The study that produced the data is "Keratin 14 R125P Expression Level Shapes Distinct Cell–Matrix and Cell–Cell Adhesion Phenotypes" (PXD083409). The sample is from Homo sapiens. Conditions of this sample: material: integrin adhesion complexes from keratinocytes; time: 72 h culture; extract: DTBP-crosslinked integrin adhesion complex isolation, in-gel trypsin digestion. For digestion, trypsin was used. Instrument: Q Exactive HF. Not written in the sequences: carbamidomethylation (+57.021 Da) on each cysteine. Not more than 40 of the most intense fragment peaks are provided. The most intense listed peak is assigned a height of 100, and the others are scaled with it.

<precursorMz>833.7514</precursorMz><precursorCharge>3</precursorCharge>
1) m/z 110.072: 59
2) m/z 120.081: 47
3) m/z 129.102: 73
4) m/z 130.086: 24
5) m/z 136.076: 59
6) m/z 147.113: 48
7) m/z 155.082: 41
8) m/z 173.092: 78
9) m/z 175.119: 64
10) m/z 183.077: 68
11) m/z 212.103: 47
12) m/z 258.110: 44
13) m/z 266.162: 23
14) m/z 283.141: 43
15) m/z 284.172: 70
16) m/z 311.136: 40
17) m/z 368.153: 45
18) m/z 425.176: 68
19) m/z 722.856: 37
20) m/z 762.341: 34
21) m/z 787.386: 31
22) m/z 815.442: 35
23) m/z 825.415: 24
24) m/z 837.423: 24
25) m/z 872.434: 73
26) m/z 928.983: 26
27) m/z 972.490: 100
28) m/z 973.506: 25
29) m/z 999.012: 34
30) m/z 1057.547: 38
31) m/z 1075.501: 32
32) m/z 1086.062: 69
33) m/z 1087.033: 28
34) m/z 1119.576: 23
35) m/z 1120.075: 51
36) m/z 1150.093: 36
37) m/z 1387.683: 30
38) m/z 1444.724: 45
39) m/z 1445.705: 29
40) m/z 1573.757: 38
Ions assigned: 972.490 is y18++; 173.092 is a2; 129.102 is y1-H2O; 872.434 is y16++; 284.172 is y2; 1086.062 is y21++; 183.077 is b2-H2O; 425.176 is b6-H2O; 110.072 is immonium H; 147.113 is y1; 120.081 is immonium F; 368.153 is b5-H2O; 1444.724 is y13; 258.110 is b3; 155.082 is GP internal; 311.136 is b4-H2O; 1573.757 is y14; 1057.547 is y20++; 722.856 is y13++; 1150.093 is y23++; 762.341 is y6; 1075.501 is y9; 787.386 is y14++; 1387.683 is y12; 928.983 is y17++; 130.086 is y1-NH3; 266.162 is y2-H2O
Peptide: EAGAGGLSIAVEGPSKAEITFDDHK - 99%
Elemental formula: C108H171N29O39; Calculated monoisotopic mass: 2498.2289 Da; Precursor mass error: +1.4 ppm; Share of listed intensity explained: 73%; Protein match: Filamin-B (FLNB, O75369); Order not shown by the fragments: E1-A2, G6-L7, A10-V11, P14-K16, A17-I19, T20-D23